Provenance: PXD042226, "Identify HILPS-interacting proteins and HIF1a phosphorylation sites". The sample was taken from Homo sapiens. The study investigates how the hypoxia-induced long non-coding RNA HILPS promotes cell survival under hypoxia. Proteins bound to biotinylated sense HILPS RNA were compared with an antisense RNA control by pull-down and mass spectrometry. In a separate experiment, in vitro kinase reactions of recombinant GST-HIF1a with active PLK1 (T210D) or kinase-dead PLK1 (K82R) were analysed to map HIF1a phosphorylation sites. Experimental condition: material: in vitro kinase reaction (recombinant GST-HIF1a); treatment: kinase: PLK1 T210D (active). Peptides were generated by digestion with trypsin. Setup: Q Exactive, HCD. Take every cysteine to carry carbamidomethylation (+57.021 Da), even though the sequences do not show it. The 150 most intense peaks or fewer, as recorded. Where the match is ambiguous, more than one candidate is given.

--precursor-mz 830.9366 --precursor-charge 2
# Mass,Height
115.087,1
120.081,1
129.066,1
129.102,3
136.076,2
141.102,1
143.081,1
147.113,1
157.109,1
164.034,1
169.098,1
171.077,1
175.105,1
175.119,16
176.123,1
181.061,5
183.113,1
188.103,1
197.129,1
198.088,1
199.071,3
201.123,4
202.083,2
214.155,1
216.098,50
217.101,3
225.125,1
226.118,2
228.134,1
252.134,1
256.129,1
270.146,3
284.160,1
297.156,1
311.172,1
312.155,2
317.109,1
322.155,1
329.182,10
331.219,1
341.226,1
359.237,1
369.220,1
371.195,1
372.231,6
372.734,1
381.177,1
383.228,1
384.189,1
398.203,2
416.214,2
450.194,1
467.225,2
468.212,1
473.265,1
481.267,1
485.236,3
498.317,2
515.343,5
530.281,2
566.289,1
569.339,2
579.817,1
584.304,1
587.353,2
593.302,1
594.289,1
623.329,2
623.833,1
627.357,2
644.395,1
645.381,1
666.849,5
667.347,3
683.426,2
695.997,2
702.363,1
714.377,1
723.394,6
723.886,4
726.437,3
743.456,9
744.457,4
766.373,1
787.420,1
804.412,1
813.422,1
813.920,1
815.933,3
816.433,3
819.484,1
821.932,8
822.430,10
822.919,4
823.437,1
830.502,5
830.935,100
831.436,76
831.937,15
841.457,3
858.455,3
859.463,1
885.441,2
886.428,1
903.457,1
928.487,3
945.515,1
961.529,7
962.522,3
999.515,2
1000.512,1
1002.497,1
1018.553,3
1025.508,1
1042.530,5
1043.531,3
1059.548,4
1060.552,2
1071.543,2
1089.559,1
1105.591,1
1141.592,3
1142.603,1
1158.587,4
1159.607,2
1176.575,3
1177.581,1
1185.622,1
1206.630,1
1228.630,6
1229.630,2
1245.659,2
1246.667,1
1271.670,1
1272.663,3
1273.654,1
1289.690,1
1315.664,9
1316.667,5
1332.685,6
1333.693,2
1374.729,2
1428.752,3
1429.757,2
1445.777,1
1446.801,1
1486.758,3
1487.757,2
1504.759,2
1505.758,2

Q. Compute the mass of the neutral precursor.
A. (m/z − 1.00728) × 2 = 1659.859 Da.

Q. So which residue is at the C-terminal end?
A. Arginine, written R.

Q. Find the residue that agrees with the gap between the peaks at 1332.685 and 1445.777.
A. The separation is 113.092, consistent with leucine or isoleucine (L/I) at residue mass 113.084.

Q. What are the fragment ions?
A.
175.119,y1
331.219,y2
515.343,y4
743.456,y6
945.515,y8
473.265,y8 2+
1059.548,y9
530.281,y9 2+
579.817,y10 2+
1245.659,y11
623.329,y11 2+
1332.685,y12
666.849,y12 2+
1445.777,y13
723.394,y13 2+
787.420,y14 2+
216.098,b2
329.182,b3
416.214,b4
1486.758,b14
157.109,y1-H2O
498.317,y4-NH3
627.357,y5-NH3
841.457,y7-NH3
928.487,y8-NH3
1042.530,y9-NH3
1141.592,y10-NH3
1228.630,y11-NH3
1315.664,y12-NH3
1428.752,y13-NH3
198.088,b2-H2O
199.071,b2-NH3
311.172,b3-H2O
312.155,b3-NH3
398.203,b4-H2O
485.236,b5-H2O
584.304,b6-H2O
188.103,a2
821.932,precursor-H2O 2+
822.430,precursor-NH3 2+
830.935,precursor 2+
183.113,internal IS-H2O
201.123,internal IS
202.083,internal NS
317.109,internal NSD
176.123,y1 13C
217.101,b2 13C
623.833,y11 2+ 13C
667.347,y12 2+ 13C
744.457,y6 13C
831.436,precursor 2+ 13C
831.937,precursor 2+ 13C2
1043.531,y9-NH3 13C
1060.552,y9 13C
1142.603,y10-NH3 13C
1229.630,y11-NH3 13C
1246.667,y11 13C
1316.667,y12-NH3 13C
1333.693,y12 13C
1429.757,y13-NH3 13C
1487.757,b14 13C

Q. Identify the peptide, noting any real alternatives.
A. {"SQISSVNSDVEALRR": "99%"}

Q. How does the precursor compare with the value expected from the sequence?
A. Theoretical m/z = 830.9343, thus error = +2.8 ppm.

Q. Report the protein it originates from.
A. Myosin phosphatase Rho-interacting protein (MPRIP, Q6WCQ1), residues 793 to 807.

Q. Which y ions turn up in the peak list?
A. y1, y2, y4, y6, y8, y9, y10, y11, y12, y13 and y14.

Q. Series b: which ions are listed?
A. b2, b3, b4 and b14.